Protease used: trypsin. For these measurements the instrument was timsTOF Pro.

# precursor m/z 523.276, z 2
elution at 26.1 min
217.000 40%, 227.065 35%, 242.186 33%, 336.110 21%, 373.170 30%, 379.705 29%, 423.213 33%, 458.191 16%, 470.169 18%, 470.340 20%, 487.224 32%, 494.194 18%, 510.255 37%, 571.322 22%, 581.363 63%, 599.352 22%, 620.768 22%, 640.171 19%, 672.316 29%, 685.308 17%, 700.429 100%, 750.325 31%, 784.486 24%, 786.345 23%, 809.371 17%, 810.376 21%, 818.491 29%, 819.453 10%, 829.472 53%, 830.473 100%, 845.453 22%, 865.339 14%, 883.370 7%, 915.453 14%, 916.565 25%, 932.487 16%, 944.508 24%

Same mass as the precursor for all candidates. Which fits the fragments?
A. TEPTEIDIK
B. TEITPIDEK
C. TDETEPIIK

Candidate C: TDETEPIIK.

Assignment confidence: 0.99
Annotation: 470.34 -> y4+, 700.43 -> y6+, 829.47 -> y7+, 944.51 -> y8+, 786.35 -> b7+, 242.19 -> y2-H2O+, 581.36 -> y5-H2O+